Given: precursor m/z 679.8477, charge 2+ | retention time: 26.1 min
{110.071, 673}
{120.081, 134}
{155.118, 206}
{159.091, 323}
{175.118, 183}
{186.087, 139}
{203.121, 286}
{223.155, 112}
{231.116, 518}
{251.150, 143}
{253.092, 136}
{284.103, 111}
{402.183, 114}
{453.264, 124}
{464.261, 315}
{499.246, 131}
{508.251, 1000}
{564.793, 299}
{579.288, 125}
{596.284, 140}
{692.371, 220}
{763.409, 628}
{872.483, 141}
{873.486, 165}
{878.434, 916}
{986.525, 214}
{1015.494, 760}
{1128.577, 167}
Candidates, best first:
1. VMIHDALDAFAR (prob. 0.99)
Mods: none
Intensity explained: 82%
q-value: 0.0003
Measured neutral mass: 1357.681 Da
Order taken from the database: V1-M2, A9-A11
Explained peaks: 175.12 (y1); 464.26 (y4); 579.29 (y5); 692.37 (y6); 763.41 (y7); 878.43 (y8); 1015.49 (y9); 508.25 (y9++); 1128.58 (y10); 564.79 (y10++); 231.12 (b2); 596.28 (b5); 499.25 (y9-H2O++); 203.12 (a2); 223.16 (internal IH-CO); 251.15 (internal IH); 253.09 (internal HD); 110.07 (H immonium); 120.08 (F immonium)

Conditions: Metaproteomic analysis of biological traces recovered from historical garments to identify proteins from humans, microbes and other organisms. Thirteen textile samples were analysed. Sample conditions: material: biological traces on historical clothing; extract: SDS-PAGE single band, trypsin digest. The enzyme used for digestion was trypsin. The data come from Orbitrap Astral.